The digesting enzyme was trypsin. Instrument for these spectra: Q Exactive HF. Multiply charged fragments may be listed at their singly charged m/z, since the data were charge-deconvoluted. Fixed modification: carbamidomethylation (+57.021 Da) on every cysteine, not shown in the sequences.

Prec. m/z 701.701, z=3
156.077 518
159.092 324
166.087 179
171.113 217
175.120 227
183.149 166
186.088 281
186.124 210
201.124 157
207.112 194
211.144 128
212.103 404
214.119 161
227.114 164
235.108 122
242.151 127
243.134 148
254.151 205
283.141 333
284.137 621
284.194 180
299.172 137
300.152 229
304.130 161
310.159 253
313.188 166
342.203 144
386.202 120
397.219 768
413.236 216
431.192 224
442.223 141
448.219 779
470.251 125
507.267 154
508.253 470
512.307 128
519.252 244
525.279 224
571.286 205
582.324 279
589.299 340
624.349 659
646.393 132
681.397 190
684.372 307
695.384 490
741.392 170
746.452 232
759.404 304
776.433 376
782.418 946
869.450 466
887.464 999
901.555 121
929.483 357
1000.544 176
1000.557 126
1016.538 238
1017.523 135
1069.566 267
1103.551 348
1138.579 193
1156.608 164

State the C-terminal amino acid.
Residue: histidine (H).

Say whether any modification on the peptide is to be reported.
No, there is none to report.

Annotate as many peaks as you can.
b9 = 887.464; y8 = 782.418; y4 = 397.219; y6 = 624.349; y3 = 284.137; y1 = 156.077; y7 = 695.384; y5-NH3 = 508.253; b9-H2O = 869.450; y9 = 929.483; y11 = 1103.551; b6 = 589.299; b7-H2O = 684.372; b8 = 759.404; GQ internal = 186.088; b11-H2O = 1069.566; y5 = 525.279; a2 = 171.113; PVG internal = 254.151; b6-H2O = 571.286; SF-CO internal = 207.112; b10 = 1000.544; b8-H2O = 741.392; y2 = 227.114; b12-H2O = 1156.608; LS internal = 201.124; LGQ internal = 299.172; QL internal = 242.151; SF internal = 235.108; GQLS internal = 386.202

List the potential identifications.
TPVGSFLGQLSSFSAVQLGAH [almost certain]